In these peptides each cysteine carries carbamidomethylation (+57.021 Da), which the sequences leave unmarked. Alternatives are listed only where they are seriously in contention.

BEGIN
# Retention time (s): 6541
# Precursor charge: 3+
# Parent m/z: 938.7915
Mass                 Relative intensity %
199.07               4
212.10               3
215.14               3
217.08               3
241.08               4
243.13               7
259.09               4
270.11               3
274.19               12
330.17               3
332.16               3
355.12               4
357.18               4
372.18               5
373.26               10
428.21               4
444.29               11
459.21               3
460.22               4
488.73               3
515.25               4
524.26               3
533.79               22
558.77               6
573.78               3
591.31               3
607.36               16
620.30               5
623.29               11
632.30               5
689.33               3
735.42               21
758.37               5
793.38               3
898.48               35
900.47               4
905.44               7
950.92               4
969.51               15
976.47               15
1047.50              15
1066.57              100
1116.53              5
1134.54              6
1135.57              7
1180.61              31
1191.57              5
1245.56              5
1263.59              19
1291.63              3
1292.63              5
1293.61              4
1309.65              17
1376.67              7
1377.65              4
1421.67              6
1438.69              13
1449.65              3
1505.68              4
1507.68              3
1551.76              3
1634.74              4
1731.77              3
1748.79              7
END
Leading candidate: GALDASKDFAASELEENPAYQYAVVR
Estimated confidence: 99%
Chemical formula: C124H188N32O43 | Theoretical neutral mass: 2813.3508 Da | Precursor error: +0.7 ppm | Intensity explained: 89% | Bond coverage: 20 of 25 | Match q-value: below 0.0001 | From protein: Glucose-6-phosphate isomerase (pgi, A0ABM5M0D8) | Position in protein: 232-257 | Order taken from the database: G1-D4, K7-D8, V25-R26
Marked peaks: y2 274.19 | y3 373.26 | y4 444.29 | y5 607.36 | y6 735.42 | y7 898.48 | y8 969.51 | y9 1066.57 | y9(2+) 533.79 | y10 1180.61 | y11 1309.65 | y12 1438.69 | y13 1551.76 | b4 357.18 | b5 428.21 | b6 515.25 | b8 758.37 | b9 905.44 | b10 976.47 | b10(2+) 488.73 | b11 1047.50 | b11(2+) 524.26 | b12 1134.54 | b13 1263.59 | b13(2+) 632.30 | b14 1376.67 | b16 1634.74 | b17 1748.79 | y11-H2O 1291.63 | y11-NH3 1292.63 | y12-NH3 1421.67 | b12-H2O 1116.53 | b12-H2O(2+) 558.77 | b13-H2O 1245.56 | b13-H2O(2+) 623.29 | b17-NH3 1731.77 | int(SE-H2O) 199.07 | int(NP) 212.10 | int(EL-CO) 215.14 | int(SE) 217.08 | int(EE-H2O) 241.08 | int(EL) 243.13 | int(EE) 259.09 | int(SEL) 330.17 | int(PAY) 332.16 | int(ELE) 372.18 | int(SELE) 459.21 | int(PAYQ) 460.22

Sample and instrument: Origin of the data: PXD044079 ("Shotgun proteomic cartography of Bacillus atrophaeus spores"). Organism: Bacillus atrophaeus ATCC 9372. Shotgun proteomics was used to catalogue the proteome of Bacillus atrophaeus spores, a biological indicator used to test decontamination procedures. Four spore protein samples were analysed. Protease used: trypsin. Tandem mass spectra were obtained on Q Exactive HF.